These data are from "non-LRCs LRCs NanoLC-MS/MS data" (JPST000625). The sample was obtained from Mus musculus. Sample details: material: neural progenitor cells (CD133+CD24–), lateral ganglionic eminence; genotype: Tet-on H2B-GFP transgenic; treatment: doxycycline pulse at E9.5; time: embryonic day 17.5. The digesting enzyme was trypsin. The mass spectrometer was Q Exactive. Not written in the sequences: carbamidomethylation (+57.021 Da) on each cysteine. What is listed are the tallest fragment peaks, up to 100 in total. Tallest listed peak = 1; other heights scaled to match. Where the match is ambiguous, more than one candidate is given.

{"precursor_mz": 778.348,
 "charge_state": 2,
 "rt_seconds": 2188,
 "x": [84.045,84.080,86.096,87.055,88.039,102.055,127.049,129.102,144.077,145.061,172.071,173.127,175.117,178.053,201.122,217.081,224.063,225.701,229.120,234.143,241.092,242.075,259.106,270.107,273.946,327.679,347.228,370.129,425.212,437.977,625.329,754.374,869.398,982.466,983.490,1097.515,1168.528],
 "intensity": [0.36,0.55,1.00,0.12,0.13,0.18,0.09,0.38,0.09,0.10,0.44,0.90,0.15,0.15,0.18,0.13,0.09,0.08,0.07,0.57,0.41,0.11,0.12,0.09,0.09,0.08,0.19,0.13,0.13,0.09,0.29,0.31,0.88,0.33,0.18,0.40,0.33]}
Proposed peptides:
* NGSEADIDESLYSR | confident
Formula: C63H98N18O28
Monoisotopic mass: 1554.6798 Da
Cleavages seen: 10 of 13
Source protein: Ubiquitin-like modifier-activating enzyme 1 (Uba1, Q02053)
Organism: Mus musculus
Interpreted peaks: 84.045 (E-H2O immonium) | 86.096 (L/I immonium) | 87.055 (a(1)) | 88.039 (D immonium) | 102.055 (E immonium) | 127.049 (int(GS-H2O)) | 144.077 (a(2)) | 145.061 (int(GS)) | 172.071 (b(2)) | 173.127 (int(SL-CO)) | 175.117 (y(1)) | 201.122 (int(SL)) | 217.081 (int(SE)) | 241.092 (b(3)-H2O) | 242.075 (b(3)-NH3) | 259.106 (b(3)) | 370.129 (b(4)-H2O) | 425.212 (y(3)) | 625.329 (y(5)) | 754.374 (y(6)) | 869.398 (y(7)) | 982.466 (y(8)) | 1097.515 (y(9)) | 1168.528 (y(10))